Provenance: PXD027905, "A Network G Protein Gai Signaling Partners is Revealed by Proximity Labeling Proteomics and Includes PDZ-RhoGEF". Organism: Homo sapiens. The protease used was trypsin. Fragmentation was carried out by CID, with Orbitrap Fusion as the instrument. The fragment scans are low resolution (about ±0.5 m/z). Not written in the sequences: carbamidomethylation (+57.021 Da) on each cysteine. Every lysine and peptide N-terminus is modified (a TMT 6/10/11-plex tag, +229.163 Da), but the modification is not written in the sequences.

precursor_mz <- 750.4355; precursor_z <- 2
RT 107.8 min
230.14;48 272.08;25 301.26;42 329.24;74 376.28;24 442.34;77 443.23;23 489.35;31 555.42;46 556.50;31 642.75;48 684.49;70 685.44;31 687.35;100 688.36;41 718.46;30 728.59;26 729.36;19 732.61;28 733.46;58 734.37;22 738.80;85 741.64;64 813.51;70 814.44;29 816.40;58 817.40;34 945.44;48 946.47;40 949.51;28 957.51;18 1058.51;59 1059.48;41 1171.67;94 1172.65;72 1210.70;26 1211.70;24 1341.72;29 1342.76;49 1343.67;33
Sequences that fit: {"VLLEEGSATVPR": "99%"}
Modified residues: only the fixed ones; Theoretical neutral mass: 1498.8558 Da; Precursor mass error: +0.4 ppm; Intensity explained: 65%; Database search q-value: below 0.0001; From protein: Interferon-induced GTP-binding protein Mx2 (MX2, P20592); Protein positions: 358-369
Fragment assignments: 272.08 y2; 301.26 a1; 329.24 b1; 442.34 b2; 443.23 b2 M+1; 555.42 b3; 684.49 b4; 685.44 b4 M+1; 687.35 y7; 688.36 y7 M+1; 741.64 prec-H2O^2; 813.51 b5; 814.44 b5 M+1; 816.40 y8; 817.40 y8 M+1; 945.44 y9; 957.51 b7; 1058.51 y10; 1059.48 y10 M+1; 1171.67 y11; 1172.65 y11 M+1; 1210.70 b10-H2O; 1211.70 b10-H2O M+1